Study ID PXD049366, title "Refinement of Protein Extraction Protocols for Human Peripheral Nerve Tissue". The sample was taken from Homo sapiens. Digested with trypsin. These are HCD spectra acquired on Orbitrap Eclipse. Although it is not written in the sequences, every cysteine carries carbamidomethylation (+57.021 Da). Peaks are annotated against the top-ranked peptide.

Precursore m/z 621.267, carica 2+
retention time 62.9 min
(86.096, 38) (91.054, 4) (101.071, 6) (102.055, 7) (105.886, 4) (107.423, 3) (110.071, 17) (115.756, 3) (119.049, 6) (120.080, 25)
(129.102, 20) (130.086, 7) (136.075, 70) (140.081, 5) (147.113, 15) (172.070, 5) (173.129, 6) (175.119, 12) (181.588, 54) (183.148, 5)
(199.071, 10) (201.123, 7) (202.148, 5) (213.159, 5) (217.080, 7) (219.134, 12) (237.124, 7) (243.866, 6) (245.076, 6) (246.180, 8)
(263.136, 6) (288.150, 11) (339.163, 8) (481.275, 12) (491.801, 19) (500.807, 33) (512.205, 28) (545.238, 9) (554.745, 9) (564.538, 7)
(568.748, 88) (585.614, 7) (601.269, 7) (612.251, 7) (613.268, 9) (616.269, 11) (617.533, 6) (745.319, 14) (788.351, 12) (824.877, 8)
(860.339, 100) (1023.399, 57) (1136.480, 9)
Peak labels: 219.134: y2 +LS, 288.150: b2 +RM, 545.238: b4 +PC, 616.269: b5 +A, 745.319: b6 +E, 860.339: b7 +D, 1023.399: b8 +Y, 512.205: b8^2, 1136.480: b9 +L, 568.748: b9^2, 201.123: y2-18, 217.080: int. ED-28, 245.076: int. ED, 86.096: imm. L/I, 102.055: imm. E, 136.075: imm. Y
First choice: RMPCAEDYLS
Estimated confidence: 99%
Close rivals: none found
Modified residues: only the fixed ones; Formula: C51H80N14O18S2; Species: Homo sapiens; Measured neutral mass: 1240.519 Da